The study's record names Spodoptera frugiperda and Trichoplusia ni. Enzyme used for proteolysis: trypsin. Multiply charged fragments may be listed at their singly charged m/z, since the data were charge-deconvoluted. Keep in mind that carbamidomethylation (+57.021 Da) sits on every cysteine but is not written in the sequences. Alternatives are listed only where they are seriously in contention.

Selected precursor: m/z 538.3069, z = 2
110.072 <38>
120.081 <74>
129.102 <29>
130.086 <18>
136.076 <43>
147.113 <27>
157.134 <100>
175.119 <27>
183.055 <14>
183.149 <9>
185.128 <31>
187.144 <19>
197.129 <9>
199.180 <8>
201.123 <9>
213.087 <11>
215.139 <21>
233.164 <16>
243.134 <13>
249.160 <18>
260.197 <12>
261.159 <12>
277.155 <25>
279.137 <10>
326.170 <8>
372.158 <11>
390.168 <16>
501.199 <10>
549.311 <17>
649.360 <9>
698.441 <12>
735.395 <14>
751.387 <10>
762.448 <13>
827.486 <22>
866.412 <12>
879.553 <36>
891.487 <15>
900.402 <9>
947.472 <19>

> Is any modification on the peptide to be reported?
Yes, it bears oxidation on M5.

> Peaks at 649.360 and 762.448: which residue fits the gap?
Observed difference: 113.088. Matching residue: leucine or isoleucine (L/I). Residue mass: 113.084.

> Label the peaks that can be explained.
y1 +K 147.113 | y2 +L 260.197 | y5 +M[+15.9949]EL 649.360 | y6 +L 762.448 | y7 +E 891.487 | b2 +AL 185.128 | y1-H2O 129.102 | y1-NH3 130.086 | y6-CH4SO 698.441 | y7-CH4SO 827.486 | a2 157.134 | internal ELM[+15.9949]-H2O 372.158 | internal ELM[+15.9949] 390.168

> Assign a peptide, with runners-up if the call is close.
ALELM[+15.9949]ELLK
Probability correct: 99%
Competing matches: none

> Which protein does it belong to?
SFRICE_009596 (SFRICE_009596, A0A2H1VG43, Spodoptera frugiperda), residues 717 to 725; it is shared, with other genes numbering 2.

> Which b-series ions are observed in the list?
b2.